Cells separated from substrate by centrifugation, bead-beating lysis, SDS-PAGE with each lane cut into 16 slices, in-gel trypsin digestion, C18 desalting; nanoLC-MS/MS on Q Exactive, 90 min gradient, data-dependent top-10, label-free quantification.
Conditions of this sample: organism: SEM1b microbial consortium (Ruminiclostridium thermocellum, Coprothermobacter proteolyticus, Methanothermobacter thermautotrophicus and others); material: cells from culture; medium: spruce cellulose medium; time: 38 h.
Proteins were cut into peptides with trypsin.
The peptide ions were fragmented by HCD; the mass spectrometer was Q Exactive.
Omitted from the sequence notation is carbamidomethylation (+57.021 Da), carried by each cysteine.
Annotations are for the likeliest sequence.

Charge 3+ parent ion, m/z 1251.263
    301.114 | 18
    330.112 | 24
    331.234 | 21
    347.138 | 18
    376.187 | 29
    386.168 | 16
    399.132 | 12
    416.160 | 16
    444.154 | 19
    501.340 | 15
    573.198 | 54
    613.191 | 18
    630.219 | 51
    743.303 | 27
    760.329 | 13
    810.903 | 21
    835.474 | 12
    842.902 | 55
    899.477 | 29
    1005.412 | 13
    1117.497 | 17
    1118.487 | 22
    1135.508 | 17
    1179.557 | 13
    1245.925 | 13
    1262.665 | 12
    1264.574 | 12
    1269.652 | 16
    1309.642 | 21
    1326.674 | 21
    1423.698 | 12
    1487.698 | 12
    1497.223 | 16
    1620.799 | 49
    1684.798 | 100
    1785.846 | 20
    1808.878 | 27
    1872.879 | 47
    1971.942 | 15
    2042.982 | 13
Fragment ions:
internal NEG	301.114
b3-NH3	330.112
y3	331.234
b3	347.138
internal LFD	376.187
internal PTCG	416.160
b4-NH3	444.154
y5	501.340
b5-NH3	573.198
b6-NH3	630.219
b7-NH3	743.303
b7	760.329
y16-CH4SO^2	810.903
y9-CH4SO	835.474
y16^2	842.902
y9	899.477
b10-H2O	1117.497
b10-NH3	1118.487
b10	1135.508
y13-CH4SO	1262.665
b11-H2O	1264.574
y12	1269.652
y13-NH3	1309.642
y13	1326.674
y16-CH4SO	1620.799
y16	1684.798
y17	1785.846
y18-CH4SO	1808.878
y18	1872.879
y19	1971.942
y20	2042.982
Shortlist: {"QAM(ox)NEGLFDIFIDAGAAVSTPTCGPCLGGHM(ox)GILAK": "highly likely, 90%"}
Modified residues: oxidation on M3 and oxidation on M31 | Molecular formula: C161H255N43O52S4 | Calculated mass: 3750.7514 Da | Share of listed intensity explained: 87% | Bonds covered: 13 of 35 | Source protein: 3-isopropylmalate dehydratase large subunit (leuC, A3DHI4) | Species: Acetivibrio thermocellus | Residues whose order the peaks leave open: Q1-M3, N4-L7, F8-I10, F11-A16, P21-C23, P25-L27, G28-M31, G32-I33, L34-K36